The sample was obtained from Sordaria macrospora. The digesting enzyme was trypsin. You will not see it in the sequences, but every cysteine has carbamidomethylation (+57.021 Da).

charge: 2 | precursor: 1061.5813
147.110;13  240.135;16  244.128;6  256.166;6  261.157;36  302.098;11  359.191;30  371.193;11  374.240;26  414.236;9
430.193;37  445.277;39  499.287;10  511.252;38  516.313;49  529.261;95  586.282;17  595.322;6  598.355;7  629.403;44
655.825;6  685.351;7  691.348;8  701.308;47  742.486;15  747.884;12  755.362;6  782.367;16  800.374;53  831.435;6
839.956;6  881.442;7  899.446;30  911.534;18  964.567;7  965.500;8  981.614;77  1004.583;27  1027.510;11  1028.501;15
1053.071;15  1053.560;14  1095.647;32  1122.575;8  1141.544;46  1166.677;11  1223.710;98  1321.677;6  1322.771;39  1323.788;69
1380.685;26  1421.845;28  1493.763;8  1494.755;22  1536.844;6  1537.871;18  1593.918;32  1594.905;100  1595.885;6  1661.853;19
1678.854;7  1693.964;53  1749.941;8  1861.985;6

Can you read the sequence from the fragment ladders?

At charge 2+, a precursor m/z of 1061.5813 gives a neutral mass of 2121.148 Da.

Starting from water plus a proton (19.018), the y series reads from the C-terminus:
y1 147.110: +128.092 = K
y2 261.157: +114.047 = N
y3 374.240: +113.083 = L/I
y4 445.277: +71.037 = A
y5 516.313: +71.036 = A
y6 629.403: +113.090 = L/I
y7 742.486: +113.083 = L/I
y? 981.614: +239.128 = an unassigned stretch
y? 1095.647: +114.033 = N
y? 1166.677: +71.030 = A
y? 1223.710: +57.033 = G
y? 1322.771: +99.061 = V
y? 1421.845: +99.074 = V
Interval from the last y ion to the full peptide (MH+): 700.31 = an unassigned stretch

b ladder as read from the N-terminus, with a proton (1.007) as the base:
b? 302.098: +301.091 = a gap (could be D + W, in either order)
b? 430.193: +128.095 = K
b? 529.261: +99.068 = V
b? 586.282: +57.021 = G
b? 701.308: +115.026 = D
b? 800.374: +99.066 = V
b? 899.446: +99.072 = V
b? 1027.510: +128.064 = a gap (could be Q, or A + G, in either order)
b? 1141.544: +114.034 = N
b? 1380.685: +239.141 = an unassigned stretch
b? 1493.763: +113.078 = L/I

From these steps alone: [301.091]KVGDVVGAN[239.141]LLAALNK. L stands for leucine or isoleucine, which have the same mass.

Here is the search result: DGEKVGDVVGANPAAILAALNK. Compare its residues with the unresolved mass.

- DGE: calculated 301.091, observed 301.091
- PAA: calculated 239.127, observed 239.141
Peptide mass: 2121.143 Da (calculated).

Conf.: 0.99
Identified fragments: 147.110 y1, 240.135 int PAA, 244.128 y2-NH3, 256.166 int VVG, 261.157 y2, 302.098 b3, 371.193 int VGDV, 374.240 y3, 414.236 int GEKV, 430.193 b4, 445.277 y4, 499.287 y5-NH3, 511.252 b5-H2O, 516.313 y5, 529.261 b5, 586.282 b6, 629.403 y6, 701.308 b7, 742.486 y7, 782.367 b8-H2O, 800.374 b8, 881.442 b9-H2O, 899.446 b9, 964.567 y10-NH3, 981.614 y10, 1027.510 b11, 1053.071 p-NH3++, 1095.647 y11, 1141.544 b12, 1166.677 y12, 1223.710 y13, 1322.771 y14, 1380.685 b15, 1421.845 y15, 1493.763 b16, 1536.844 y16, 1593.918 y17, 1861.985 b20